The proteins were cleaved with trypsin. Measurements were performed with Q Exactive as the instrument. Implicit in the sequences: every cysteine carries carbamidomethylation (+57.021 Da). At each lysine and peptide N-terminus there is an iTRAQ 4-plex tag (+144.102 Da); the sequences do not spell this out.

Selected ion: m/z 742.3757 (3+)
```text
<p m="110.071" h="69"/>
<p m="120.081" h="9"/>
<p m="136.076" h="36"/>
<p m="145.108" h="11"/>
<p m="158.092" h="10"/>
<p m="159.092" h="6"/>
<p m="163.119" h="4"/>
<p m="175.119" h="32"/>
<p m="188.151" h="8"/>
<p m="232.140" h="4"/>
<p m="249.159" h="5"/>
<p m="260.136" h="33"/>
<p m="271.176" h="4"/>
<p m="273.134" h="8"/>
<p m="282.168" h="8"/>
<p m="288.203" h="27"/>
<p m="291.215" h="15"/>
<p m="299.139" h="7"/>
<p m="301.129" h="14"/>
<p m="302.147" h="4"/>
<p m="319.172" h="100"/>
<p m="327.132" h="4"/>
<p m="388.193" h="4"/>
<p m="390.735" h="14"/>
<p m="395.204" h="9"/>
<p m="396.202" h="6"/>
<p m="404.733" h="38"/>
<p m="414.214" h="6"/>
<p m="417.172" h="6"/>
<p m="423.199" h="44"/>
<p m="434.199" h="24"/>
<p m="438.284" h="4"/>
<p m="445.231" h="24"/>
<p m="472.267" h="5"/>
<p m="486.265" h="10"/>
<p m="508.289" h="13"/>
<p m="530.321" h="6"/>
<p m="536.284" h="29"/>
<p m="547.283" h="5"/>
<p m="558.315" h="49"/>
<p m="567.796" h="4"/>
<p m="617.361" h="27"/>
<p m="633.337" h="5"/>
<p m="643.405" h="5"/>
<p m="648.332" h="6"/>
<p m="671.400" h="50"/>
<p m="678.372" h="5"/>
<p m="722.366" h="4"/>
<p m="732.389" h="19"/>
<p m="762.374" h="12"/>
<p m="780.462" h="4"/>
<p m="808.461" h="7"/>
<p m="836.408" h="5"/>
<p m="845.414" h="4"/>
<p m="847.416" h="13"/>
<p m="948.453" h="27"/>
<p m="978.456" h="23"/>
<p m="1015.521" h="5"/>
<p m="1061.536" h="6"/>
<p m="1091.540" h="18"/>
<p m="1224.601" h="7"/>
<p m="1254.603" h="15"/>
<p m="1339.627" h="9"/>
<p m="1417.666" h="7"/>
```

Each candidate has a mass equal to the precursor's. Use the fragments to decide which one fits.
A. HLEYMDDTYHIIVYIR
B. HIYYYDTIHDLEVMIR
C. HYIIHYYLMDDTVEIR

Answer: C, HYIIHYYLMDDTVEIR. Tally of matched b and y ions: 3 for A, 4 for B and 17 for C.

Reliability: 99%
Matched peaks:
110.07	imm. H
671.40	b4
558.32	b3
404.73	b5++
136.08	imm. Y
175.12	y1
617.36	y5
288.20	y2
445.23	b2
978.46	y8
732.39	y6
1091.54	y9
1254.60	y10
301.13	internal-HY
847.42	y7
145.11	tag ion
158.09	y1-NH3
486.27	b6++
273.13	internal-HY-CO
282.17	b1
299.14	internal-YY-CO
808.46	b5
1417.67	y11
414.21	internal-IHY
530.32	a3
643.41	a4
271.18	y2-NH3
327.13	internal-YY
567.80	b7++
780.46	a5